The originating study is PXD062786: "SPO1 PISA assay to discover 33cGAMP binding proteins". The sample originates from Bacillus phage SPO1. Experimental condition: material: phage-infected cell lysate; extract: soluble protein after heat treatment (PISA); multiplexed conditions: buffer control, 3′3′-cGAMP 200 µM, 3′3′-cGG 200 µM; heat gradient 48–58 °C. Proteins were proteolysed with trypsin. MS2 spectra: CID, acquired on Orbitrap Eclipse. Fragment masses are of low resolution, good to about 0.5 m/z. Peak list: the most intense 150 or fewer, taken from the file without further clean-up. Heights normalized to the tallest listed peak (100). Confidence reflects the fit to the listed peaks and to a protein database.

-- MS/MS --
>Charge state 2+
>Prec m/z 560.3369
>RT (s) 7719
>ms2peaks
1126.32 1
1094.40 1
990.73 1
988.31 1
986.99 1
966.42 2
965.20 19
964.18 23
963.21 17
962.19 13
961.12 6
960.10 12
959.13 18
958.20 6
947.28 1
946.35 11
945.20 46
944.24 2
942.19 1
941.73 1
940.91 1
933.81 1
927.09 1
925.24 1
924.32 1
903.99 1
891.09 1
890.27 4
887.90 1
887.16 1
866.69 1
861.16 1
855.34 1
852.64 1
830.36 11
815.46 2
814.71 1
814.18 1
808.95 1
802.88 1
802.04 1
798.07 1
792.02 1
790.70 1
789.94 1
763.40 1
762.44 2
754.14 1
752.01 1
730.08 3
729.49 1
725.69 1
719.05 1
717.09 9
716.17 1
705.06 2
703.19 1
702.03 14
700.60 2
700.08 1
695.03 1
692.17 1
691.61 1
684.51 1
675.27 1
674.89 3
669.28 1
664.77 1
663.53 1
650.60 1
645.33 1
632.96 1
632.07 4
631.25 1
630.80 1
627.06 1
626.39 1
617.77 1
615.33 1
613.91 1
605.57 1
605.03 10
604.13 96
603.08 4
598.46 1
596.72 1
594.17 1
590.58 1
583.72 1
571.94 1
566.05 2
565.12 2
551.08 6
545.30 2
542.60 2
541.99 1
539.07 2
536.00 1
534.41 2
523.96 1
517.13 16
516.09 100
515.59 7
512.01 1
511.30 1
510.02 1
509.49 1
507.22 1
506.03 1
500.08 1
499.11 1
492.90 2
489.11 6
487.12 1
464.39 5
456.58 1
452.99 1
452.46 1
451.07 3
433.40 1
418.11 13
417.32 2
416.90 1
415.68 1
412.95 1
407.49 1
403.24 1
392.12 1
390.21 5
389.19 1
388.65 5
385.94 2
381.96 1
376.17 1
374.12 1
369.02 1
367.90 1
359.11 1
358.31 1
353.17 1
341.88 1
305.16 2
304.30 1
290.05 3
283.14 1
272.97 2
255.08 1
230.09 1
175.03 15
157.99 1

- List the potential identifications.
  #1 [TMTpro]-IADLLDR: 0.85
#2 [TMTpro]-LADIIDR: 0.05

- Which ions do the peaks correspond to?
  175.03,y1
272.97,y2-NH3
290.05,y2
390.21,a1
418.11,b1
489.11,b2
516.09,y4
517.13,y4 M+1
551.08,parent-H2O^2+
604.13,b3
605.03,b3 M+1
702.03,y6
703.19,y6 M+1
830.36,b5
945.20,b6
946.35,b6 M+1

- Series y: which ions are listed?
  y1, y2, y4 and y6.

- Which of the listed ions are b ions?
  b1, b2, b3, b5 and b6.

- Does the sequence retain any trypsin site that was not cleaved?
  Count: 0.